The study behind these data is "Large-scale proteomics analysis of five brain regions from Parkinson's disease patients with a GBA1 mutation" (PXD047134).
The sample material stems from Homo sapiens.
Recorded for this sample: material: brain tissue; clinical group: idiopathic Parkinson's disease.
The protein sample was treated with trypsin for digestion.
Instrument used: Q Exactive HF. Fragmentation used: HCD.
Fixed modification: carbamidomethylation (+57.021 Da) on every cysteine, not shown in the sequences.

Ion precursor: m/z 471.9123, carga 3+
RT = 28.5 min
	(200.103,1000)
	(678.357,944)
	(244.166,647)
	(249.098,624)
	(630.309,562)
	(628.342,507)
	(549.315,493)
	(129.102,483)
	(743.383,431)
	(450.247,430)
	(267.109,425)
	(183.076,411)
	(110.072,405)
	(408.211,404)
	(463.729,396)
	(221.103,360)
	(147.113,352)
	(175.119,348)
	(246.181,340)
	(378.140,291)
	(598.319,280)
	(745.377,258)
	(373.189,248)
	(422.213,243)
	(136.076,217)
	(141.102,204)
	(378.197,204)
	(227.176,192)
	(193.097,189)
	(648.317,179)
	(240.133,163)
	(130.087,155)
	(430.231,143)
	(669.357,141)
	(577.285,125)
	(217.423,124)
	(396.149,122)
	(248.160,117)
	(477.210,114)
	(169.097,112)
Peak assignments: y1 (147.113), y2 (248.160), y5 (577.285), y6 (648.317), y7 (745.377), y7^2 (373.189), b4 (430.231), b6 (598.319), b7 (669.357), y1-18 (129.102), y1-17 (130.087), y6-18 (630.309)
Peptide candidates:
  KTEAPAAPAAQ(deam)ETK: 95%
Modified residues: deamidation on Q11
Calculated monoisotopic mass: 1412.7147 Da
Precursor error: +0.2 ppm
Bonds covered: 7 of 13
Protein match: Brain acid soluble protein 1 (BASP1, P80723)
Position in protein: 150-163
Taxon: Homo sapiens
Order taken from the database: K1-A4, P5-A6, A10-E12